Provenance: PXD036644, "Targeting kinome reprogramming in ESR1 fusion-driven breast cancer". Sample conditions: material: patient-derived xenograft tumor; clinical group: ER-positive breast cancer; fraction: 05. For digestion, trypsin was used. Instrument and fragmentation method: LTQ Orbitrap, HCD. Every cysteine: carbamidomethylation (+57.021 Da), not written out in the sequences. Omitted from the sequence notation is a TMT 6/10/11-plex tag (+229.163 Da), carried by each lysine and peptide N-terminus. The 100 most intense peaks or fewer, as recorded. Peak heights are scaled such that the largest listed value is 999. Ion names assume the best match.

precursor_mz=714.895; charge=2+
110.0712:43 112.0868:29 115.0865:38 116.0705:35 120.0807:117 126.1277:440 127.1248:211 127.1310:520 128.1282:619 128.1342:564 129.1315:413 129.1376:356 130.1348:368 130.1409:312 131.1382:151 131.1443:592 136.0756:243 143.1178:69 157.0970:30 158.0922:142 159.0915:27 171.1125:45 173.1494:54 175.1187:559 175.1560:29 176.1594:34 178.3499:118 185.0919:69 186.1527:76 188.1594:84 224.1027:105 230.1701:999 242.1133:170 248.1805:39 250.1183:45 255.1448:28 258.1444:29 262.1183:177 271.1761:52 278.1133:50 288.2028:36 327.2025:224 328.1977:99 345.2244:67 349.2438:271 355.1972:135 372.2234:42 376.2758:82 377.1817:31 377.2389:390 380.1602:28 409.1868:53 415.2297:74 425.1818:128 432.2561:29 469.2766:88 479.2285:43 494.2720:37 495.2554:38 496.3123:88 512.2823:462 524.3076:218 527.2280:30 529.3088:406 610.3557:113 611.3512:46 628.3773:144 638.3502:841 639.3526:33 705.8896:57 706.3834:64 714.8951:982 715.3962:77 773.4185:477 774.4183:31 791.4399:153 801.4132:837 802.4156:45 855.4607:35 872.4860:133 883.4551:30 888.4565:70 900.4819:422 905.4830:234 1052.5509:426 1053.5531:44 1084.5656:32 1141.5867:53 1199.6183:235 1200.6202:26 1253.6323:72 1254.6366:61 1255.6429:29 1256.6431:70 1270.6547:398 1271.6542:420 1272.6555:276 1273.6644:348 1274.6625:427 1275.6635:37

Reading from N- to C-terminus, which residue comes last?
Arginine, written R.

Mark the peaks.
y(1) +R 175.1187
y(2) +I 288.2028
y(3) +G 345.2244
y(4) +S 432.2561
y(5) +P 529.3088
y(6) +V 628.3773
y(7) +Y 791.4399
y(8) +N 905.4830
y(9) +F 1052.5509
b(1) +F 377.2389
b(2) +F 524.3076
b(3) +N 638.3502
b(4) +Y 801.4132
b(5) +V 900.4819
b(7) +PS 1084.5656
b(8) +G 1141.5867
y(1)-NH3 158.0922
y(2)-NH3 271.1761
y(3)-NH3 328.1977
y(4)-NH3 415.2297
y(5)-NH3 512.2823
y(6)-NH3 611.3512
y(8)-NH3 888.4565
b(5)-NH3 883.4551
a(1) 349.2438
a(2) 496.3123
a(3) 610.3557
a(4) 773.4185
a(5) 872.4860
precursor-H2O++ 705.8896
precursor-NH3++ 706.3834
precursor++ 714.8951
int GI-CO 143.1178
int PS-CO 157.0970
int GI 171.1125
int PS 185.0919
int PSG-H2O 224.1027
int PSG 242.1133
int NY-CO 250.1183
int SGI 258.1444
int FN 262.1183
int NY 278.1133
int PSGI 355.1972
int NYV 377.1817
int FNY 425.1818
immonium R-NH3 112.0868
immonium F 120.0807
immonium Y 136.0756
whole tag 230.1701
tag reporter 126.1277
tag reporter 127.1248
tag reporter 127.1310
tag reporter 128.1282
tag reporter 128.1342
tag reporter 129.1315
tag reporter 129.1376
tag reporter 130.1348
tag reporter 130.1409
tag reporter 131.1382
tag reporter 131.1443
b(3) iso1 639.3526
precursor++ iso1 715.3962
a(4) iso1 774.4183
b(4) iso1 802.4156
y(9) iso1 1053.5531

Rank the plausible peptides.
FFNYVPSGIR
Est. probability: 0.99
Not ruled out: -

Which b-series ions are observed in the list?
b1, b2, b3, b4, b5, b7 and b8.

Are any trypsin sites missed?
None were missed.

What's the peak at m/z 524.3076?
The identity of the m/z 524.3076 peak is b(2): the first 2 residues (FF), charge 1+.